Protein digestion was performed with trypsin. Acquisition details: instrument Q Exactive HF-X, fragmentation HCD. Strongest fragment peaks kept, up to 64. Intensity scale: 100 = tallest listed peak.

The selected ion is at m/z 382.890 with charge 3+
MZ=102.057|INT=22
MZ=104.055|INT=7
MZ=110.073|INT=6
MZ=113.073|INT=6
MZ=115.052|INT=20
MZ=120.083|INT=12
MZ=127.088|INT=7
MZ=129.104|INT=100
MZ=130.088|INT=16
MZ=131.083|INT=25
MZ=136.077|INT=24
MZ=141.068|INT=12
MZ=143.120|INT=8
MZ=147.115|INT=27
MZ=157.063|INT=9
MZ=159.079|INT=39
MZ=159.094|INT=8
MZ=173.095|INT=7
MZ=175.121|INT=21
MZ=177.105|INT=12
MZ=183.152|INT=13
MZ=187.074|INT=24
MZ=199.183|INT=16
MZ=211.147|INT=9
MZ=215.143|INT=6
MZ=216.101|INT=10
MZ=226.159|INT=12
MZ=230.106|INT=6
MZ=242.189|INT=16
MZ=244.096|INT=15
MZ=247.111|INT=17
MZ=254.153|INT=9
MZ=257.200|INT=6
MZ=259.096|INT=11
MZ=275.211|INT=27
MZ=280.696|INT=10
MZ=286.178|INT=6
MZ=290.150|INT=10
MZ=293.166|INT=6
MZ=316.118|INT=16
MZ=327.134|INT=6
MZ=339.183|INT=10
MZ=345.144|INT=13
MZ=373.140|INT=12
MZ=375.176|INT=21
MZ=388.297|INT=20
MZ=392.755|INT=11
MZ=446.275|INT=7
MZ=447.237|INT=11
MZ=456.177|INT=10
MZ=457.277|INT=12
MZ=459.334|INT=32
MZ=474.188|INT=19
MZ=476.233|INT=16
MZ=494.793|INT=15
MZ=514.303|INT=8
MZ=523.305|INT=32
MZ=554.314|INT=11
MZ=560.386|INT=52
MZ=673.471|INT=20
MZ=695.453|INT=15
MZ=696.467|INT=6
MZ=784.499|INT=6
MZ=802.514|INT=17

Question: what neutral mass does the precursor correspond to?
Neutral mass: 1145.648 Da; formula: (m/z − 1.00728) × 3.

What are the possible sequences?
TGGEELTALKK
Assignment confidence: high

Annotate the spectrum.
102.06 = immonium E, 115.05 = GG internal, 129.10 = y1-H2O, 130.09 = y1-NH3, 131.08 = a2, 141.07 = b2-H2O, 147.12 = y1, 159.08 = b2, 173.10 = TA internal, 187.07 = GE internal, 215.14 = LT internal, 216.10 = b3, 242.19 = LK internal, 244.10 = GGE internal, 257.20 = y2-H2O, 259.10 = EE internal, 275.21 = y2, 280.70 = y5++, 286.18 = LTA internal, 316.12 = GEE internal, 327.13 = b4-H2O, 345.14 = b4, 373.14 = GGEE internal, 388.30 = y3, 392.76 = y7-H2O++, 456.18 = b5-H2O, 457.28 = y8-H2O++, 459.33 = y4, 474.19 = b5, 494.79 = y9++, 514.30 = y10-H2O++, 523.31 = y10++, 560.39 = y5, 673.47 = y6, 784.50 = y7-H2O, 802.51 = y7

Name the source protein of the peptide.
ABC transporter ATP-binding protein (CKN69_05955, A0A4R9CIH6, Carnobacterium divergens), residues 13 to 23.

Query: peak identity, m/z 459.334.
m/z 459.334 represents y4, namely the last 4 residues (ALKK), charge 1+.

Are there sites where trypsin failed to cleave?
Number missed: 1, directly after K10.

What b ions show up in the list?
b2, b3, b4 and b5.